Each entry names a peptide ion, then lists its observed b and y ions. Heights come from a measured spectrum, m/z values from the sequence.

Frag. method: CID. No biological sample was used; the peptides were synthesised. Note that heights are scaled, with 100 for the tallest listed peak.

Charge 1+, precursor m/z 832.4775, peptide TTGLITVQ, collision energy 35
347.193 Th, 8 = y3
373.208 Th, 10 = b4
460.277 Th, 10 = y4
486.292 Th, 43 = b5
573.361 Th, 22 = y5
587.340 Th, 27 = b6
630.382 Th, 10 = y6
686.408 Th, 100 = b7

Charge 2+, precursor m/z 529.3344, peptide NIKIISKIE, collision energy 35
228.134 Th, 28 = b2
235.160 Th, 3 = b4^2
238.639 Th, 1 = y4^2
261.145 Th, 28 = y2
295.181 Th, 3 = y5^2
351.723 Th, 5 = y6^2
356.229 Th, 9 = b3
389.239 Th, 17 = y3
399.266 Th, 24 = b7^2
415.771 Th, 100 = y7^2
455.808 Th, 79 = b8^2
469.313 Th, 64 = b4
472.313 Th, 40 = y8^2
476.271 Th, 64 = y4
582.397 Th, 52 = b5
589.356 Th, 73 = y5
669.429 Th, 28 = b6
702.440 Th, 96 = y6
797.524 Th, 52 = b7
830.535 Th, 84 = y7
910.608 Th, 9 = b8
943.619 Th, 5 = y8

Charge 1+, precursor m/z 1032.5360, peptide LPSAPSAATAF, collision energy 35
369.213 Th, 3 = b4
466.266 Th, 2 = b5
553.298 Th, 6 = b6
567.277 Th, 3 = y6
624.335 Th, 20 = b7
664.330 Th, 100 = y7
695.372 Th, 34 = b8
735.367 Th, 27 = y8
796.420 Th, 29 = b9
822.399 Th, 4 = y9
867.457 Th, 95 = b10
919.452 Th, 24 = y10

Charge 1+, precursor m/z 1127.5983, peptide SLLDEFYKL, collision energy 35
423.260 Th, 24 = y3
429.234 Th, 15 = b4
558.277 Th, 33 = b5
570.329 Th, 45 = y4
699.371 Th, 71 = y5
705.345 Th, 68 = b6
814.398 Th, 39 = y6
868.409 Th, 100 = b7
927.482 Th, 38 = y7
996.504 Th, 35 = b8
1040.566 Th, 2 = y8

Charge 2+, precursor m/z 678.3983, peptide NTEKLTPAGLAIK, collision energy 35
216.098 Th, 4 = b2
260.197 Th, 2 = y2
331.234 Th, 2 = y3
345.140 Th, 3 = b3
456.743 Th, 3 = b9^2
473.235 Th, 3 = b4
501.340 Th, 2 = y5
506.332 Th, 5 = y10^2
513.285 Th, 4 = b10^2
548.803 Th, 3 = b11^2
570.853 Th, 4 = y11^2
586.320 Th, 10 = b5
605.346 Th, 1 = b12^2
621.377 Th, 3 = y12^2
669.429 Th, 100 = y7
687.367 Th, 3 = b6
770.477 Th, 31 = y8
883.561 Th, 31 = y9
912.479 Th, 2 = b9
1011.656 Th, 10 = y10
1025.563 Th, 2 = b10
1096.600 Th, 5 = b11
1140.699 Th, 3 = y11
1209.684 Th, 4 = b12

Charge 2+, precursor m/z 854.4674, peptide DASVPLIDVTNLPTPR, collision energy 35
272.172 Th, 2 = y2
274.103 Th, 2 = b3
373.172 Th, 6 = b4
470.225 Th, 40 = b5
583.309 Th, 22 = b6
696.393 Th, 6 = b7
697.399 Th, 11 = y6
717.919 Th, 11 = y13^2
761.435 Th, 2 = y14^2
798.447 Th, 16 = y7
811.420 Th, 2 = b8
897.515 Th, 6 = y8
910.488 Th, 4 = b9
1011.536 Th, 2 = b10
1012.542 Th, 33 = y9
1125.579 Th, 16 = b11
1238.663 Th, 30 = b12
1335.715 Th, 100 = b13
1436.763 Th, 4 = b14

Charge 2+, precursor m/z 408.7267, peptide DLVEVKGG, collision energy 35
133.061 Th, 2 = y2
229.118 Th, 54 = b2
261.156 Th, 5 = y3
294.671 Th, 19 = y6^2
328.187 Th, 33 = b3
342.700 Th, 2 = b6^2
351.213 Th, 7 = y7^2
360.224 Th, 16 = y4
371.211 Th, 1 = b7^2
457.229 Th, 8 = b4
489.267 Th, 77 = y5
556.298 Th, 7 = b5
588.335 Th, 100 = y6
684.393 Th, 4 = b6

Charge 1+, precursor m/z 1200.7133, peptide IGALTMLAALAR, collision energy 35
359.240 Th, 11 = y3
430.277 Th, 14 = y4
456.282 Th, 37 = b5
501.314 Th, 23 = y5
587.322 Th, 14 = b6
614.398 Th, 20 = y6
700.406 Th, 11 = b7
745.439 Th, 17 = y7
771.443 Th, 43 = b8
842.480 Th, 100 = b9
846.487 Th, 22 = y8
955.565 Th, 35 = b10
959.571 Th, 23 = y9
1026.602 Th, 18 = b11
1030.608 Th, 26 = y10
1087.629 Th, 23 = y11

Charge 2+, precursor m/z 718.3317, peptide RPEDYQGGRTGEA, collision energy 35
254.161 Th, 12 = b2
383.204 Th, 10 = b3
452.201 Th, 2 = b8^2
498.231 Th, 93 = b4
530.252 Th, 12 = b9^2
533.268 Th, 7 = y5
580.776 Th, 9 = b10^2
590.289 Th, 9 = y6
591.755 Th, 11 = y11^2
609.286 Th, 9 = b11^2
640.281 Th, 12 = y12^2
647.311 Th, 9 = y7
661.294 Th, 19 = b5
673.808 Th, 94 = b12^2
775.369 Th, 4 = y8
789.353 Th, 11 = b6
846.374 Th, 6 = b7
903.396 Th, 11 = b8
938.433 Th, 100 = y9
1053.460 Th, 22 = y10
1182.502 Th, 12 = y11
1279.555 Th, 10 = y12

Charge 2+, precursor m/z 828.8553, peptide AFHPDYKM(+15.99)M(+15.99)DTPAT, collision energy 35
288.155 Th, 19 = y3
356.172 Th, 66 = b3
389.203 Th, 11 = y4
568.251 Th, 24 = b5
577.244 Th, 3 = b9^2
602.747 Th, 1 = y10^2
634.757 Th, 8 = b10^2
651.265 Th, 22 = y6
685.281 Th, 18 = b11^2
719.802 Th, 73 = y12^2
731.315 Th, 18 = b6
733.808 Th, 9 = b12^2
769.326 Th, 85 = b13^2
793.337 Th, 5 = y13^2
798.301 Th, 52 = y7
859.410 Th, 9 = b7
926.396 Th, 7 = y8
1006.445 Th, 1 = b8
1089.459 Th, 22 = y9
1153.480 Th, 3 = b9
1204.486 Th, 13 = y10
1268.507 Th, 15 = b10
1301.539 Th, 100 = y11
1369.555 Th, 57 = b11

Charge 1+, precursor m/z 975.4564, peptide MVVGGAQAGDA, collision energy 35
333.140 Th, 1 = y4
444.228 Th, 2 = b5
461.199 Th, 14 = y5
515.265 Th, 11 = b6
532.236 Th, 5 = y6
589.258 Th, 5 = y7
643.323 Th, 37 = b7
646.279 Th, 40 = y8
714.360 Th, 66 = b8
745.348 Th, 53 = y9
771.382 Th, 24 = b9
886.409 Th, 100 = b10

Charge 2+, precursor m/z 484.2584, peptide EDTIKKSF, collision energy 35
166.086 Th, 45 = y1
245.077 Th, 10 = b2
253.118 Th, 35 = y2
255.158 Th, 3 = y4^2
311.700 Th, 6 = y5^2
346.124 Th, 23 = b3
358.203 Th, 6 = b6^2
362.224 Th, 100 = y6^2
381.213 Th, 32 = y3
401.719 Th, 77 = b7^2
419.737 Th, 48 = y7^2
459.209 Th, 10 = b4
509.308 Th, 55 = y4
587.304 Th, 3 = b5
622.392 Th, 29 = y5
715.398 Th, 39 = b6
723.440 Th, 23 = y6
802.430 Th, 19 = b7

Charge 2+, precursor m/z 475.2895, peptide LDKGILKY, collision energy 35
182.081 Th, 57 = y1
229.118 Th, 7 = b2
310.176 Th, 17 = y2
357.213 Th, 3 = b3
361.234 Th, 65 = y6^2
384.753 Th, 40 = b7^2
414.235 Th, 4 = b4
418.747 Th, 20 = y7^2
423.260 Th, 16 = y3
527.319 Th, 25 = b5
536.344 Th, 4 = y4
593.366 Th, 35 = y5
640.403 Th, 84 = b6
721.461 Th, 23 = y6
768.498 Th, 100 = b7
836.488 Th, 9 = y7